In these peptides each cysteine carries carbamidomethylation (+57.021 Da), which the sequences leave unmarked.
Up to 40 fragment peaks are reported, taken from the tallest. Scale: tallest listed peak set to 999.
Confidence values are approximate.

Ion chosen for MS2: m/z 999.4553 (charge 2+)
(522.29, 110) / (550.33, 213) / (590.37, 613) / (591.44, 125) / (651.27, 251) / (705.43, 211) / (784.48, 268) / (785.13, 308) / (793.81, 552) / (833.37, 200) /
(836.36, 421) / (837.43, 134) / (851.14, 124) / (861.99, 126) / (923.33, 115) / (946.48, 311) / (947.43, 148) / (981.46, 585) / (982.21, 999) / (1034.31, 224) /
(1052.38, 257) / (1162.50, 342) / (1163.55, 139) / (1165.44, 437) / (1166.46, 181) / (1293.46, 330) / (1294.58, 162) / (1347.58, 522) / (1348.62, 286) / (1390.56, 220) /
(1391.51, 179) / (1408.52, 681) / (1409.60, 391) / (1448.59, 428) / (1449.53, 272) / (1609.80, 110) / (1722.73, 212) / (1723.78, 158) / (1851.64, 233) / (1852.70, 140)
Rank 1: [Gln->pyro-Glu]-QSVDHTGQSELQDSNIEK
ID confidence: 99%
PTMs: cyclisation to pyroglutamate on the N-terminus
Formula: C81H128N24O35
Calculated mass: 1996.8974 Da
Precursor error: -0.7 ppm
Share of listed intensity explained: 82%
Bonds covered: 13 of 17
Protein match: Cullin-associated NEDD8-dissociated protein 1 (Os02g0167700, B9F386)
Protein positions: 913-930
Organism: Oryza sativa
Neutral mass: 1996.896 Da
Order not shown by the fragments: Q1-V3, G7-Q8, S14-N15
Fragment annotation:
(522.29, 110) a5+ / (550.33, 213) b5+ / (590.37, 613) y5+ / (591.44, 125) y5+ 13C / (651.27, 251) b6+ / (705.43, 211) y6+ / (784.48, 268) y14-H2O++ / (785.13, 308) ? / (793.81, 552) y14++ / (833.37, 200) y7+ /
(836.36, 421) b8+ / (837.43, 134) b8+ 13C / (851.14, 124) y15++ / (861.99, 126) b16++ / (923.33, 115) b9+ / (946.48, 311) y8+ / (947.43, 148) y8+ 13C / (981.46, 585) ? / (982.21, 999) ? / (1034.31, 224) b10-H2O+ /
(1052.38, 257) b10+ / (1162.50, 342) y10+ / (1163.55, 139) y10+ 13C / (1165.44, 437) b11+ / (1166.46, 181) b11+ 13C / (1293.46, 330) b12+ / (1294.58, 162) b12+ 13C / (1347.58, 522) y12+ / (1348.62, 286) y12+ 13C / (1390.56, 220) b13-H2O+ /
(1391.51, 179) ? / (1408.52, 681) b13+ / (1409.60, 391) b13+ 13C / (1448.59, 428) y13+ / (1449.53, 272) y13+ 13C / (1609.80, 110) b15+ / (1722.73, 212) b16+ / (1723.78, 158) b16+ 13C / (1851.64, 233) b17+ / (1852.70, 140) b17+ 13C

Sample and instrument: Sample from Oryza sativa. Recorded for this sample: material: undifferentiated cultured cells; extract: tryptic digest. Digestion: trypsin. Instrument = LTQ Orbitrap. Fragment m/z values are accurate only to about 0.5.